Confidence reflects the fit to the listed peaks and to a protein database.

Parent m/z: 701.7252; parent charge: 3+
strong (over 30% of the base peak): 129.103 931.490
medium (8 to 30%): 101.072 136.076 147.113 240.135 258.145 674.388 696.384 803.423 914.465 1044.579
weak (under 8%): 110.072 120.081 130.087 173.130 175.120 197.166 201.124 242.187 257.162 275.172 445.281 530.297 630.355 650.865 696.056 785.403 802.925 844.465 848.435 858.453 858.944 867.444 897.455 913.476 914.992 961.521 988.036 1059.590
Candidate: KLKEVMDSLKQETQGLQK (confidence 99%)
Mods: none | Molecular formula: C90H159N25O30S | Monoisotopic mass: 2102.1405 Da | Precursor error: +6.3 ppm | Source protein: Structural maintenance of chromosomes protein 4 (SMC4, Q9NTJ3) | Protein positions: 459-476 | Organism: Homo sapiens | Precursor neutral mass: 2102.154 Da
Identified fragments: 147.113 (y1+) | 275.172 (y2+) | 445.281 (y4+) | 674.388 (y6+) | 803.423 (y7+) | 1059.590 (y9+) | 530.297 (y9++) | 630.355 (y11++) | 802.925 (y14++) | 867.444 (y15++) | 988.036 (y17++) | 242.187 (b2+) | 844.465 (b7+) | 931.490 (b8+) | 1044.579 (b9+) | 650.865 (b11++) | 858.453 (b15++) | 914.992 (b16++) | 129.103 (y1-H2O+) | 130.087 (y1-NH3+) | 257.162 (y2-H2O+) | 258.145 (y2-NH3+) | 858.944 (y15-NH3++) | 913.476 (b8-H2O+) | 914.465 (b8-NH3+) | 696.056 (precursor-NH3+++) | 173.130 (SL-CO internal) | 201.124 (SL internal) | 101.072 (imm(Q)) | 696.384 (precursor-NH3+++ isotope)

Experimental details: Organism of origin: Homo sapiens. Experimental condition: material: cell line; strain: IOSE397. Protease used: trypsin. Note that fragmentation was by HCD.